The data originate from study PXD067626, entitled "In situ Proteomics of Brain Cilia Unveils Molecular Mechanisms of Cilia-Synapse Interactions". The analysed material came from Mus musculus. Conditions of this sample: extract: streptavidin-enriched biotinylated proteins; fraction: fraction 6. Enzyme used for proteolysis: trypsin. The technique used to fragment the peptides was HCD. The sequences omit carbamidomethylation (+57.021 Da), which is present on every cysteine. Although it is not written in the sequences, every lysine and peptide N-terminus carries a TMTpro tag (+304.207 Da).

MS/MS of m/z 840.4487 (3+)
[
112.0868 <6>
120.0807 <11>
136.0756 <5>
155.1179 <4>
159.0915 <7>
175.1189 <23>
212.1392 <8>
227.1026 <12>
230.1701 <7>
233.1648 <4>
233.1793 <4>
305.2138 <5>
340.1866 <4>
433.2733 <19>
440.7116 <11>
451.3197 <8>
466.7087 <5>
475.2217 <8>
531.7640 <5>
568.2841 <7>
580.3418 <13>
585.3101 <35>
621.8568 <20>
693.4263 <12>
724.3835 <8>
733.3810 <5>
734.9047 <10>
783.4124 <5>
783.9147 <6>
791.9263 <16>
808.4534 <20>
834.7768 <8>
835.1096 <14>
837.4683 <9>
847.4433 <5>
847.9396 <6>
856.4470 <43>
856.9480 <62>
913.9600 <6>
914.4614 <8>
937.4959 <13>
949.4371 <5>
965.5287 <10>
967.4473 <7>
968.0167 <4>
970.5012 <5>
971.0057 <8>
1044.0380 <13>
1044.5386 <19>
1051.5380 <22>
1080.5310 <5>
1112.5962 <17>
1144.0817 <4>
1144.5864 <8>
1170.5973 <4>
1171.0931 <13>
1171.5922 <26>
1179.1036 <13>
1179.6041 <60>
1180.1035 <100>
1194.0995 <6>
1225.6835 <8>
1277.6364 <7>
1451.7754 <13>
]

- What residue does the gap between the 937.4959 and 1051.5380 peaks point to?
  Peak-to-peak difference 114.0421; matches asparagine (N), residue mass 114.0429.

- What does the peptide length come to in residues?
  Its length is 18 residues.

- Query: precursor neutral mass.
  With 1.00728 as the proton mass, (m/z − 1.00728) × 3 = 2518.324 Da.

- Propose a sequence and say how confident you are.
  QFIDENPELFQLRPAQNR
Probability: 99%

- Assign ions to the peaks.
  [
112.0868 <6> [imm. R-NH3]
120.0807 <11> [imm. F]
136.0756 <5> [none]
155.1179 <4> [none]
159.0915 <7> [none]
175.1189 <23> [y_1]
212.1392 <8> [none]
227.1026 <12> [int(PE)]
230.1701 <7> [none]
233.1648 <4> [none]
233.1793 <4> [none]
305.2138 <5> [cleaved tag]
340.1866 <4> [int(PEL)]
433.2733 <19> [b_1]
440.7116 <11> [none]
451.3197 <8> [none]
466.7087 <5> [none]
475.2217 <8> [none]
531.7640 <5> [none]
568.2841 <7> [y_5-NH3]
580.3418 <13> [b_2]
585.3101 <35> [y_5]
621.8568 <20> [y_10^2]
693.4263 <12> [b_3]
724.3835 <8> [y_6-NH3]
733.3810 <5> [none]
734.9047 <10> [y_12^2]
783.4124 <5> [y_13-NH3^2]
783.9147 <6> [y_13-NH3^2 isotope]
791.9263 <16> [y_13^2]
808.4534 <20> [b_4]
834.7768 <8> [prec-NH3^3]
835.1096 <14> [prec-NH3^3 isotope]
837.4683 <9> [y_7-NH3]
847.4433 <5> [y_14-H2O^2]
847.9396 <6> [y_14-NH3^2]
856.4470 <43> [y_14^2]
856.9480 <62> [y_14^2 isotope]
913.9600 <6> [y_15^2]
914.4614 <8> [y_15^2 isotope]
937.4959 <13> [b_5]
949.4371 <5> [none]
965.5287 <10> [y_8-NH3]
967.4473 <7> [none]
968.0167 <4> [b_13^2]
970.5012 <5> [y_16^2]
971.0057 <8> [y_16^2 isotope]
1044.0380 <13> [y_17^2]
1044.5386 <19> [y_17^2 isotope]
1051.5380 <22> [b_6]
1080.5310 <5> [none]
1112.5962 <17> [y_9-NH3]
1144.0817 <4> [none]
1144.5864 <8> [none]
1170.5973 <4> [none]
1171.0931 <13> [none]
1171.5922 <26> [none]
1179.1036 <13> [none]
1179.6041 <60> [none]
1180.1035 <100> [none]
1194.0995 <6> [none]
1225.6835 <8> [y_10-NH3]
1277.6364 <7> [b_8]
1451.7754 <13> [y_12-NH3]
]

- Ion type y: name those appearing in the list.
  y1, y5, y10, y12, y13, y14, y15, y16 and y17.

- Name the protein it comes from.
  Pyruvate carboxylase, mitochondrial (Pc, Q05920), residues 479 to 496 (other genes whose proteins hold it: 1).

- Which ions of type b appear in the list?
  b1, b2, b3, b4, b5, b6, b8 and b13.